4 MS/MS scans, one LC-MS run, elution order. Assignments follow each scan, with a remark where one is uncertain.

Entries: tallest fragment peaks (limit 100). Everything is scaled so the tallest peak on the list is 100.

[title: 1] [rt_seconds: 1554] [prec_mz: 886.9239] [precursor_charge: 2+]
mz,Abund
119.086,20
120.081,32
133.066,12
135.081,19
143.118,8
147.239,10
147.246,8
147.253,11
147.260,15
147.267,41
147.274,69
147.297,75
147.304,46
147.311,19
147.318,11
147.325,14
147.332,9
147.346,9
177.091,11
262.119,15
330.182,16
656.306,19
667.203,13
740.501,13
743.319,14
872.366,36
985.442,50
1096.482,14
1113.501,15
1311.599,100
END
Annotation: y5 743.319, y6 +E 872.366, y7 +L 985.442, y8 +Q 1113.501, y10 +PT 1311.599, y10^2+ 656.306, y8-NH3 1096.482, b3-H2O 330.182, imm(F) 120.081
Leading candidate: LSFNPTQLEEQC[+57.0215]H[+57.0215]I
Conf.: very low
Close rivals: LSFNPTQLEE[+57.0215]QC[+57.0215]HI [very low]

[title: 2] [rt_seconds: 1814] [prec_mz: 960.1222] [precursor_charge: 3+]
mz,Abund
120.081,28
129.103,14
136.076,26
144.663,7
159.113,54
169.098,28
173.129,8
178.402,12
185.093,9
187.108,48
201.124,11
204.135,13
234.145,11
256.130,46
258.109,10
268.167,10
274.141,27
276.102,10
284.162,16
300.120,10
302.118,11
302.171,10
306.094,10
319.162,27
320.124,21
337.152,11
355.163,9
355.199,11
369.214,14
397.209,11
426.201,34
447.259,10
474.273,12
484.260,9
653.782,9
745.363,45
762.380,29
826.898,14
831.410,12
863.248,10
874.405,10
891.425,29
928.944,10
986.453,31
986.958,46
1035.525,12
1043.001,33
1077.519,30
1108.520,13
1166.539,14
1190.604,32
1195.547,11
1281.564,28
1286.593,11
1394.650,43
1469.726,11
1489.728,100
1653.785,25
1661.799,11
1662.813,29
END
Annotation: y2 +GK 204.135, y3 +N[+0.9840] 319.162, y4 +K 447.259, y6 +WE 762.380, y7 +E 891.425, y9 +SV 1077.519, y10 +I 1190.604, y13 +PSD 1489.728, y13^2+ 745.363, y14^2+ +Y 826.898, y16^2+ +GF 928.944, b2 +SV 187.108, b3 +S 274.141, y1-H2O 129.103, y7-NH3 874.405, b2-H2O 169.098, b3-H2O 256.130, b4-H2O 369.214, a2 159.113, SL-CO internal 173.129, PS internal 185.093, SL internal 201.124, SLT-H2O internal 284.162, PSD internal 300.120, SLT internal 302.171, imm(F) 120.081, imm(Y) 136.076
Leading candidate: SVSLTC[+57.0215]M[+15.9949]INGFYPSDISVEWEKN[+0.9840]GK
Conf.: very high
Close rivals: -
Error: +8.6 ppm
Share of listed intensity explained: 56%
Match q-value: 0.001

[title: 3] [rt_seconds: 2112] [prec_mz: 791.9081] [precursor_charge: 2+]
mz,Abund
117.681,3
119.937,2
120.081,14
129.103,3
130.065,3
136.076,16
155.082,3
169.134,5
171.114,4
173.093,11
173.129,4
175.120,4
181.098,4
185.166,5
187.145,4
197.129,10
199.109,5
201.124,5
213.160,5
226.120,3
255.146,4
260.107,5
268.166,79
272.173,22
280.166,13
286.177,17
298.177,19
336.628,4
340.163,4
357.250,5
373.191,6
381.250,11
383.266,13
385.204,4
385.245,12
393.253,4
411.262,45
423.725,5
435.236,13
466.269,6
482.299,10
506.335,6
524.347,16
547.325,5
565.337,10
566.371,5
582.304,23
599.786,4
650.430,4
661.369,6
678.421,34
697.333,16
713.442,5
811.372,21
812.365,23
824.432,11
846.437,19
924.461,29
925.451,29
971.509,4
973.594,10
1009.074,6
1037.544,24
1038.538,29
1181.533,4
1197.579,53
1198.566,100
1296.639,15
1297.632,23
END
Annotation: y1 +R 175.120, y2 +P 272.173, y3 +Y 435.236, y4 +F 582.304, y5 +D 697.333, y6 +S[+27.9949] 812.365, y7 +I 925.451, y8 +L 1038.538, y9 +C[+57.0215] 1198.566, y9^2+ 599.786, y10 +V 1297.632, b2 +AT 173.093, b3 +L 286.177, b4 +V 385.245, y2-NH3 255.146, y9-NH3 1181.533, b2-H2O 155.082, b3-H2O 268.166, a4 357.250, LV-CO internal 185.166, LV internal 213.160, VC[+57.0215] internal 260.107, LVC[+57.0215] internal 373.191, imm(F) 120.081, imm(Y) 136.076
Leading candidate: ATLVC[+57.0215]LIS[+27.9949]DFYPR
Conf.: high
Close rivals: -
Error: +9.8 ppm
Share of listed intensity explained: 50%
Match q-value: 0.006

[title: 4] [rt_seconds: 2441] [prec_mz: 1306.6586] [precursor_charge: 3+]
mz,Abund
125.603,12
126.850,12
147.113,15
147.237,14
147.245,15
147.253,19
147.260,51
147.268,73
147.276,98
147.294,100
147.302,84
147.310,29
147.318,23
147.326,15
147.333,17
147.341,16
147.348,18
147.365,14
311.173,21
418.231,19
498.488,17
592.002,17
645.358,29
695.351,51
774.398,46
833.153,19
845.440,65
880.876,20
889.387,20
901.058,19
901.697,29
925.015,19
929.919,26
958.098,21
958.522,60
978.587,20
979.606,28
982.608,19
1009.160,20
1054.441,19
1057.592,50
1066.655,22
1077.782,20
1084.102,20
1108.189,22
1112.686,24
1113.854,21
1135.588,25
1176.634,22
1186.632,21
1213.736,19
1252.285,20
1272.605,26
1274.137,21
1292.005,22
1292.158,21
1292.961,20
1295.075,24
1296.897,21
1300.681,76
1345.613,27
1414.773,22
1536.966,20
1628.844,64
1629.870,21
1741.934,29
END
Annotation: y1 +K 147.113, y4 +EAA 418.231, y6 +NL 645.358, y7 +E 774.398, y8 +A 845.440, y9 +I 958.522, y10 +V 1057.592, y11 +E 1186.632, y12 +N 1300.681, y15 +NTI 1628.844, y16 +L 1741.934, b7 695.351, b13 1345.613
Leading candidate: NLPGGQQSSSQNFSEDTVVSILNTINEVIAENLEAAK as its M+1 isotope
Conf.: high
Close rivals: -
Share of listed intensity explained: 29%
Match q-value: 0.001

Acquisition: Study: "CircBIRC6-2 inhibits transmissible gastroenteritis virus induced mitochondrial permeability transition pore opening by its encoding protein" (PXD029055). Sample organism: Sus scrofa domesticus. Porcine IPEC-J2 cells overexpressing Flag-tagged BIRC6-236aa were infected with the virus. Lysates were immunoprecipitated with anti-Flag or control IgG in two replicates to identify interacting proteins, and one run analysed BIRC6-236aa peptides. Sample conditions: strain: IPEC-J2; material: cells; genotype: overexpression of Flag-BIRC6-236aa; treatment: TGEV infection; dose: 1 MOI; time: 12 h after infection; extract: IgG control immunoprecipitate. Protease for the digest: trypsin. Spectra were recorded on Orbitrap Fusion Lumos using HCD fragmentation.